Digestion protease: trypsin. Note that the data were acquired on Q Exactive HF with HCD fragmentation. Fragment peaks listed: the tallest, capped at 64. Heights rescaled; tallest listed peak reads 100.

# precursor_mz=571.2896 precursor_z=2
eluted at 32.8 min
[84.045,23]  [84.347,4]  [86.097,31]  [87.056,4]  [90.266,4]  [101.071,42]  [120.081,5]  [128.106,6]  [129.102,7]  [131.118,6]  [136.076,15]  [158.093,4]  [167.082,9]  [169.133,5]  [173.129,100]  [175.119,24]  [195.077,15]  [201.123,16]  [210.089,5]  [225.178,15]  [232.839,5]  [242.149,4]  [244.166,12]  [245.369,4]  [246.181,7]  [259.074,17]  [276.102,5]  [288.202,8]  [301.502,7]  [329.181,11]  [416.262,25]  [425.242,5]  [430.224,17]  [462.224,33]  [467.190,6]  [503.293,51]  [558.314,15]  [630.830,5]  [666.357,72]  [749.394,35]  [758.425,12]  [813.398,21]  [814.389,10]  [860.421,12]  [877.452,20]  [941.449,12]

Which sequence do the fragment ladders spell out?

Neutral precursor mass: 1140.565 Da, from m/z 571.2896 at charge 2+.

y fragments, read from the C-terminus, starting with one water and one proton (19.018):
y1 175.119: +156.101 = R
y2 288.202: +113.083 = L/I
y? 416.262: +128.060 = a gap that may be Q, or A + G (this step gives no order)
y? 503.293: +87.031 = S
y? 666.357: +163.064 = Y
y? 813.398: +147.041 = M(+15.99)
y? 941.449: +128.051 = Q
Subtracting the last y ion from MH+: 200.12 = a gap that may be L/I + S, or T + V (this step gives no order)

Start at 1.007 (a proton) and follow the b series from the N-terminus:
b2 201.123: +200.116 = a gap that may be L/I + S, or T + V (this step gives no order)
b3 329.181: +128.058 = Q

Sequence with mass gaps: [200.116]QM[Oxidation]YS[128.060]LR. Read L as L or I.

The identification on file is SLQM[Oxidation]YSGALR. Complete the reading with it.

Gap 200.116 -> SL (200.116)
Gap 128.060 -> GA (128.059)
Whole peptide: calculated 1140.560 Da, measured 1140.565.

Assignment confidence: very strong
Matched peaks:
84.045	imm Q-NH3
86.097	imm L/I
101.071	imm Q
136.076	imm Y
158.093	y1-NH3+
173.129	a2+
175.119	y1+
201.123	b2+
242.149	int(LQ)
276.102	int(QM[Oxidation])
288.202	y2+
329.181	b3+
416.262	y4+
462.224	y8-H2O++
503.293	y5+
666.357	y6+
749.394	y7-CH4SO+
813.398	y7+
877.452	y8-CH4SO+
941.449	y8+